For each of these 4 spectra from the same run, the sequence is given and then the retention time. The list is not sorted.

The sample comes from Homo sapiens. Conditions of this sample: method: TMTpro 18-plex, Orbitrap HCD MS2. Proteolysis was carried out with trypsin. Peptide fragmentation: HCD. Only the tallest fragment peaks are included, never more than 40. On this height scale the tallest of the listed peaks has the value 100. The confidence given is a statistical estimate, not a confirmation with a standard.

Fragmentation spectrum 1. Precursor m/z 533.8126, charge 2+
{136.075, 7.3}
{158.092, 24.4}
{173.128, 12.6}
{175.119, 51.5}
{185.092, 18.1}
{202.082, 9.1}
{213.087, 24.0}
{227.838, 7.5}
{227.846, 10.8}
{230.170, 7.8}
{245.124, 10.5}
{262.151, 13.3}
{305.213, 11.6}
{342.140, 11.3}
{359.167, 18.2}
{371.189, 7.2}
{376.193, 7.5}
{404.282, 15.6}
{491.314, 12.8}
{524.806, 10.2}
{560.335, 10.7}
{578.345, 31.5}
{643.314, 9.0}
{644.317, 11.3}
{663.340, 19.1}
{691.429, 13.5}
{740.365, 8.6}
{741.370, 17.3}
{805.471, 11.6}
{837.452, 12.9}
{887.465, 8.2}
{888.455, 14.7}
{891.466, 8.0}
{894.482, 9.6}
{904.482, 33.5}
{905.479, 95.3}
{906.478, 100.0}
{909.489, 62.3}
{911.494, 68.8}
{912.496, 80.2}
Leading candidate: [TMTpro]-VSSINSR (99%)
Ions assigned: y1-NH3 158.092 | y1 175.119 | y2-NH3 245.124 | y2 262.151 | whole tag 305.213 | y3-NH3 359.167 | y3 376.193 | b1 404.282 | b2 491.314 | p-H2O(2+) 524.806 | b3-H2O 560.335 | b3 578.345 | y6 663.340 | b4 691.429 | b5 805.471
RT: 88.3 min

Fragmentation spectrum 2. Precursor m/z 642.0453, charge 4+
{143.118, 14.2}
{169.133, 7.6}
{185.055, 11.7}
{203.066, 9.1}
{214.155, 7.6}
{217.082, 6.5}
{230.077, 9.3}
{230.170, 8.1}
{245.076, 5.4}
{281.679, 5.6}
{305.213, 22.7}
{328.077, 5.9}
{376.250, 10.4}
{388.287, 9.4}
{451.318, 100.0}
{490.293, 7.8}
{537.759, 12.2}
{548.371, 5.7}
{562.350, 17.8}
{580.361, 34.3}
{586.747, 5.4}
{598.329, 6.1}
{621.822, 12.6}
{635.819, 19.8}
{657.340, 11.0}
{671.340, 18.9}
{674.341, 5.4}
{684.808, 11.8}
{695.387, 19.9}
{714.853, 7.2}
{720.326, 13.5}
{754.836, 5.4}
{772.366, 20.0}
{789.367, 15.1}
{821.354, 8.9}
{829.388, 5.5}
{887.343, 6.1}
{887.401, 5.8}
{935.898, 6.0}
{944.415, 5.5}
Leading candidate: [TMTpro]-ANS[Phospho]DDERPVASDNDDEK[TMTpro] (99%)
Ions assigned: internal SD-H2O 185.055 | internal SD 203.066 | internal DE-CO 217.082 | internal DN 230.077 | internal DE 245.076 | y2-H2O(2+) 281.679 | whole tag 305.213 | b1 376.250 | y1 451.318 | b2 490.293 | b7-H3PO4(2+) 537.759 | y2-H2O 562.350 | y2 580.361 | b7(2+) 586.747 | b9-H3PO4(2+) 635.819 | b10-H3PO4(2+) 671.340 | b4-H3PO4 674.341 | b9(2+) 684.808 | y3 695.387 | b11-H3PO4(2+) 714.853 | b10(2+) 720.326 | b11-H2O(2+) 754.836 | b12-H3PO4(2+) 772.366 | b5-H3PO4 789.367 | b12(2+) 821.354 | b13-H3PO4(2+) 829.388 | b5 887.343 | b14(2+) 935.898 | b15-H3PO4(2+) 944.415
RT: 102.1 min

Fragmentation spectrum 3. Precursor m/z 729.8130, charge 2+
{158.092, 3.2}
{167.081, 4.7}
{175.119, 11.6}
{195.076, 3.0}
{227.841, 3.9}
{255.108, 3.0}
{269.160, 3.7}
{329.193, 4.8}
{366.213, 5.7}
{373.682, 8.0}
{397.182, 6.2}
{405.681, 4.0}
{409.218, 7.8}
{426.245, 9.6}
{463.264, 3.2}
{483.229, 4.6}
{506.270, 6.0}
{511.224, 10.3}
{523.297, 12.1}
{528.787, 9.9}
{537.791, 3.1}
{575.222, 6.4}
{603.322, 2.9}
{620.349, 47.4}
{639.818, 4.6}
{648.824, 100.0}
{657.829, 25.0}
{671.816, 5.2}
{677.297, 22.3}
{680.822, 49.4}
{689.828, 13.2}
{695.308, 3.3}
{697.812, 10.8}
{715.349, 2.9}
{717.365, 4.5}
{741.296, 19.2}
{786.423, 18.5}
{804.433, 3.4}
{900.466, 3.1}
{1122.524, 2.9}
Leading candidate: [Acetyl]-M[Oxidation]DRNPS[Phospho]PPPPGR (99%)
Ions assigned: y1-NH3 158.092 | y1 175.119 | y3 329.193 | b3-CH4SO 397.182 | y4-NH3 409.218 | y4 426.245 | internal DRNP 483.229 | y5-NH3 506.270 | b4-CH4SO 511.224 | y5 523.297 | y10-H3PO4(2+) 528.787 | b4 575.222 | y6-NH3 603.322 | y6 620.349 | p-H3PO4(2+) 680.822 | p-CH4SO(2+) 697.812 | b6-H3PO4 741.296 | y8-H3PO4 786.423 | y9-H3PO4 900.466
RT: 78.2 min

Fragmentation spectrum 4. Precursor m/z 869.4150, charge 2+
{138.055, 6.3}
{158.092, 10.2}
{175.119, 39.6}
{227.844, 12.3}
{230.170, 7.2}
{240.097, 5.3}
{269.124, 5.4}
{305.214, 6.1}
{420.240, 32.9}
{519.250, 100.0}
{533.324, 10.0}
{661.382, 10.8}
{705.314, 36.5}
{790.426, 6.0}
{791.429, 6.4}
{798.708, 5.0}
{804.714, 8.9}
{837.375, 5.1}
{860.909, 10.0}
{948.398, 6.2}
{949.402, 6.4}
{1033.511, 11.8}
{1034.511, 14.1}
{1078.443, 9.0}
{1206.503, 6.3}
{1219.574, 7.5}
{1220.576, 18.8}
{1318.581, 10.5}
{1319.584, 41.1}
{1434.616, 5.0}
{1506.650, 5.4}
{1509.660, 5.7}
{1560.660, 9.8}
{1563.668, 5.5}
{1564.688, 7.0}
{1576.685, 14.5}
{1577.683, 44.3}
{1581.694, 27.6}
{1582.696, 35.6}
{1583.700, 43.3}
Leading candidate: [TMTpro]-DLQEQDADAGSER (99%)
Ions assigned: y1-NH3 158.092 | y1 175.119 | whole tag 305.214 | b1 420.240 | y5 519.250 | b2 533.324 | b3 661.382 | y7 705.314 | b4 790.426 | y9 948.398 | y9 M+1 949.402 | b6 1033.511 | b6 M+1 1034.511 | b8 1219.574 | y12 1318.581
RT: 94.0 min